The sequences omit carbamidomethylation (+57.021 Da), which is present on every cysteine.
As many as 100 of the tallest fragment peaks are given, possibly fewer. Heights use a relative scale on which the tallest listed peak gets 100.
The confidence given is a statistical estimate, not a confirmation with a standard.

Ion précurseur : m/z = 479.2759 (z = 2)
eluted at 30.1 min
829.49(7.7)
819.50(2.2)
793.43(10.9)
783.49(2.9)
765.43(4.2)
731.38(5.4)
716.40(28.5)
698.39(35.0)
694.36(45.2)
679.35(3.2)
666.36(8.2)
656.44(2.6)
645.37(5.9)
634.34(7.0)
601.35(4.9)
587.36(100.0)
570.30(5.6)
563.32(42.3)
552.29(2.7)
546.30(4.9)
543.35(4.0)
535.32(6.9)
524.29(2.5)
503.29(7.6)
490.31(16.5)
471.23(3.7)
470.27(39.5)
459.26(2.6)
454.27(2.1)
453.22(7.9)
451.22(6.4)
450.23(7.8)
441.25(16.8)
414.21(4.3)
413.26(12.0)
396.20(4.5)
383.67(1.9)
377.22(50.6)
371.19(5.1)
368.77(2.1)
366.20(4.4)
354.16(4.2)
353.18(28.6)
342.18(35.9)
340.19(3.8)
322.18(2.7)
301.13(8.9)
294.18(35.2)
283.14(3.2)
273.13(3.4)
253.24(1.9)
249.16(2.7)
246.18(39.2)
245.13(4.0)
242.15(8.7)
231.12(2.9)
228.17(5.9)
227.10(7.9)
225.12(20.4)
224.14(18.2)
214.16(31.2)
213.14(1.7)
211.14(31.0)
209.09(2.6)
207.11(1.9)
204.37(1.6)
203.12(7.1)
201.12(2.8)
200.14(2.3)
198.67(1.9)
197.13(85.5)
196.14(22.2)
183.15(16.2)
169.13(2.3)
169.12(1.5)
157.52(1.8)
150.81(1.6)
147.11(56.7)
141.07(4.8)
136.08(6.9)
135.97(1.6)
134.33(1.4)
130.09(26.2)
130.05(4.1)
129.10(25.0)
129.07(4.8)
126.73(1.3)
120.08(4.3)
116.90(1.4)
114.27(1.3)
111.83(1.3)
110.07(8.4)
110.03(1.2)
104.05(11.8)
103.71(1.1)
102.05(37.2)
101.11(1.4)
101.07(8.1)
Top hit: QLEPLMVK
Confidence in the match: confident
Other contenders: none
Chemical formula: C43H76N10O12S; Monoisotopic mass: 956.5365 Da; Cleavages seen: 7 of 7; From protein: Peptidase family M1, membrane alanine aminopeptidase (Fjoh_1191, A5FKP8); Protein positions: 323-330; Protein's organism: Flavobacterium johnsoniae; Precursor neutral mass: 956.537 Da; Order taken from the database: none
Fragment annotation:
  101.07 a1
  101.11 Imm-K
  102.05 Imm-E
  104.05 Imm-M
  129.10 y1-H2O
  130.09 y1-NH3
  147.11 y1
  183.15 internal-PL-CO
  203.12 internal-MV-CO
  209.09 internal-EP-H2O
  211.14 internal-PL
  214.16 a2
  224.14 b2-H2O
  225.12 b2-NH3
  227.10 internal-EP
  228.17 y2-H2O
  231.12 internal-MV
  242.15 b2
  245.13 internal-LM
  246.18 y2
  294.18 y5++
  322.18 internal-LEP-H2O
  340.19 internal-LEP
  342.18 internal-PLM
  353.18 b3-H2O
  354.16 b3-NH3
  371.19 b3
  377.22 y3
  441.25 internal-PLMV
  450.23 b4-H2O
  451.22 b4-NH3
  470.27 precursor-H2O++
  471.23 internal-EPLM
  490.31 y4
  563.32 b5-H2O
  587.36 y5
  694.36 b6-H2O
  698.39 y6-H2O
  716.40 y6
  793.43 b7-H2O
  829.49 y7

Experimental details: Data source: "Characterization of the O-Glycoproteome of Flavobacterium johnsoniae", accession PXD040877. Species sampled: Flavobacterium johnsoniae UW101. Conditions of this sample: strain: UW101; extract: SDS-PAGE gel bands, trypsin digest. Proteins were proteolysed with trypsin. The mass spectrometer used for acquisition was Orbitrap Fusion Lumos.